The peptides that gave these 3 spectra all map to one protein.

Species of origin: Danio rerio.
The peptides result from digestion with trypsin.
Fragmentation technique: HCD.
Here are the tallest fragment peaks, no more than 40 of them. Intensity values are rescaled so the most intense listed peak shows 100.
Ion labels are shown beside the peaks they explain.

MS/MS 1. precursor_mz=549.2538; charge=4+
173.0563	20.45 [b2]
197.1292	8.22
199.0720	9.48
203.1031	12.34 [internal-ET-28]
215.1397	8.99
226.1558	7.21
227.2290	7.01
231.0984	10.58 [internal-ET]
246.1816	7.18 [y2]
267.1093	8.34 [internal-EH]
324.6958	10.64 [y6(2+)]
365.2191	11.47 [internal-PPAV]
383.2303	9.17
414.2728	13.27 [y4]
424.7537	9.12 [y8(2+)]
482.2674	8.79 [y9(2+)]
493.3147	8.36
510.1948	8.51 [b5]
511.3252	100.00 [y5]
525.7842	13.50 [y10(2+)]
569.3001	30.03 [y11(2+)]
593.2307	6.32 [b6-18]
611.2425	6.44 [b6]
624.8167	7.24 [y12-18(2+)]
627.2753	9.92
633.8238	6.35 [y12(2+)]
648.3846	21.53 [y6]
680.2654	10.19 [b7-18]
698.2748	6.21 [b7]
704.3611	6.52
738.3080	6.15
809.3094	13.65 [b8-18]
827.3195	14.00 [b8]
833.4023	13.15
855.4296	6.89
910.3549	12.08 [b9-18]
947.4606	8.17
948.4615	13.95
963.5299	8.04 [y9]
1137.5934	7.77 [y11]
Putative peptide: N[Deamidated]GAEHTSETESSDSIHPPAVK [0.99]

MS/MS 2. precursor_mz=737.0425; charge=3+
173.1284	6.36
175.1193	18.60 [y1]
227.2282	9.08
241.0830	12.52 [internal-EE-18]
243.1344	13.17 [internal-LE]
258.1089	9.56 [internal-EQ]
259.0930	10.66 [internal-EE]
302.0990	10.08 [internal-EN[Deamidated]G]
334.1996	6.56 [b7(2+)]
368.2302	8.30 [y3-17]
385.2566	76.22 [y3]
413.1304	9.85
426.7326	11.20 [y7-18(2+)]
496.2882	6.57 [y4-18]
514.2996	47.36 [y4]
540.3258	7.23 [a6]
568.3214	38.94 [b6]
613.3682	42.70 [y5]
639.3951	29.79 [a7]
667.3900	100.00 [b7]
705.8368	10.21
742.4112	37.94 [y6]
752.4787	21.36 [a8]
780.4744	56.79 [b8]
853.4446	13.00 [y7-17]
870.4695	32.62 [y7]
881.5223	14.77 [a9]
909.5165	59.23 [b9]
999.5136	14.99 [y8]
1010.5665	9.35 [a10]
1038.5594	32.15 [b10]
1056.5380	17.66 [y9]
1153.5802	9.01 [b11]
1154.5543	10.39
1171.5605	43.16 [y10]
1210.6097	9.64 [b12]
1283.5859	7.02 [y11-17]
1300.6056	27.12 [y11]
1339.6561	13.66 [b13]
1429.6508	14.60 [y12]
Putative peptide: RPSVGAVLEEN[Deamidated]GEQEVEPLR [0.99]

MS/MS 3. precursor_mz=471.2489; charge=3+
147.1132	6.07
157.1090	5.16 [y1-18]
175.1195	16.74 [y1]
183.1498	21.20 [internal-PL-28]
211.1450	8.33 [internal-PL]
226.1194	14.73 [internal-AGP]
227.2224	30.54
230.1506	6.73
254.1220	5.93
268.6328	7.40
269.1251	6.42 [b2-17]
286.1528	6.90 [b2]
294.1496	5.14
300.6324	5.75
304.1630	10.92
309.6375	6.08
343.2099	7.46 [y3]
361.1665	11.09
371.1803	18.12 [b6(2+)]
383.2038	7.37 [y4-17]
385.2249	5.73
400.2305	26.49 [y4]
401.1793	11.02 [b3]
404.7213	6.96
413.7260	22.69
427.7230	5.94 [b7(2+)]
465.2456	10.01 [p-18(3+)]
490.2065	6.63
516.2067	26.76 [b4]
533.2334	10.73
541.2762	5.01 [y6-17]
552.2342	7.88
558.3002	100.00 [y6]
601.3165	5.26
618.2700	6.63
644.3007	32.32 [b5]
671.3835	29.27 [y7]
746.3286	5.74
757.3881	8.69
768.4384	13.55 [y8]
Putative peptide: ERN[Deamidated]DKPLSAGPAR [0.98]

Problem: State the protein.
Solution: Eukaryotic translation initiation factor 4 gamma 3 isoform X1 (eif4g3b, A0AC58IL91).